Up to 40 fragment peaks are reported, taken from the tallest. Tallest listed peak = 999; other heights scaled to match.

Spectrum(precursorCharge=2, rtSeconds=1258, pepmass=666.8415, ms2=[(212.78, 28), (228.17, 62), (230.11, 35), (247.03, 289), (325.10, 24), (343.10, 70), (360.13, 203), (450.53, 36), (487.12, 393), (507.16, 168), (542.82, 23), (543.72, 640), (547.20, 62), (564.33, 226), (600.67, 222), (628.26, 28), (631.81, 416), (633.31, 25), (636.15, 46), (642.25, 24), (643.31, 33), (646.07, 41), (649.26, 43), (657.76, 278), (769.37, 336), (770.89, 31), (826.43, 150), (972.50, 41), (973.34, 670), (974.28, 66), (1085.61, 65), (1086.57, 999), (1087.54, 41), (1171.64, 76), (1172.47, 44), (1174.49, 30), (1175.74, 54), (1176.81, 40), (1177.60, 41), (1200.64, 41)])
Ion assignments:
230.11: y2-17
247.03: y2
343.10: y3-17
360.13: y3
507.16: b2 or y4
547.20: y5-17
564.33: y5
642.25: a3
657.76: precursor-18^2+
769.37: b4
826.43: b5 or y7
973.34: b6
974.28: b6 13C
1086.57: b7
1087.54: b7 13C
1200.64: b8
Hits:
#1 [+304.2054]-SDYVGFINN	almost certain
Mods: an iTRAQ 8-plex tag on the N-terminus
Formula: C53[13C]7H89N14[15N]O19
Calculated mass: 1331.6664 Da
Mass error: +1.5 ppm
Matched intensity: 60%
Protein: Aminopeptidase Y (APE3, P37302)
Protein's organism: Saccharomyces cerevisiae
Measured neutral mass: 1331.668 Da
Residues the ladder does not order: S1-V4, G5-F6

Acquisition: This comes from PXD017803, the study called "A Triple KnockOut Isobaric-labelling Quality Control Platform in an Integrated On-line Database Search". The sample derives from Saccharomyces cerevisiae. The peptides come from proteins digested with trypsin. Fragmentation method: CID. MS2 resolution: low (0.5 m/z tolerance).